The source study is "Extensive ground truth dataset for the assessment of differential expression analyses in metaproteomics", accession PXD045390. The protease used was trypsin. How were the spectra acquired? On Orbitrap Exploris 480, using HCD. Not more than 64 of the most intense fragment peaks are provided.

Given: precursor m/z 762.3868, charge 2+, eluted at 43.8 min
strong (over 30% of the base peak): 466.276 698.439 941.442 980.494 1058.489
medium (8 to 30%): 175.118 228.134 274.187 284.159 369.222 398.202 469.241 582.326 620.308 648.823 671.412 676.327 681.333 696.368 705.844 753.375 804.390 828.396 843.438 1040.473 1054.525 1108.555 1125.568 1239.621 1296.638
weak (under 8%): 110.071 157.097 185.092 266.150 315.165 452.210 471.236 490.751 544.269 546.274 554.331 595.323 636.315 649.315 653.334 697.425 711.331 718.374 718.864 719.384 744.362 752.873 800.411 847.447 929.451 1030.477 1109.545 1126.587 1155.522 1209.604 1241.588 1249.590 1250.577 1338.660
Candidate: INSTQHFTEPPPR - high
Formula: C67H102N20O21
Calculated monoisotopic mass: 1522.7528 Da
Precursor error: +4.1 ppm
Bonds covered: 11 of 12
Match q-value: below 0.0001
Peak labels: 175.118 = y1 | 369.222 = y3 | 466.276 = y4 | 595.323 = y5 | 696.368 = y6 | 843.438 = y7 | 980.494 = y8 | 490.751 = y8(2+) | 1108.555 = y9 | 1209.604 = y10 | 1296.638 = y11 | 648.823 = y11(2+) | 705.844 = y12(2+) | 228.134 = b2 | 315.165 = b3 | 544.269 = b5 | 681.333 = b6 | 828.396 = b7 | 929.451 = b8 | 1058.489 = b9 | 1155.522 = b10 | 546.274 = y9-NH3(2+) | 398.202 = b4-H2O | 1040.473 = b9-H2O | 653.334 = a6 | 753.375 = parent-H2O(2+) | 110.071 = immonium H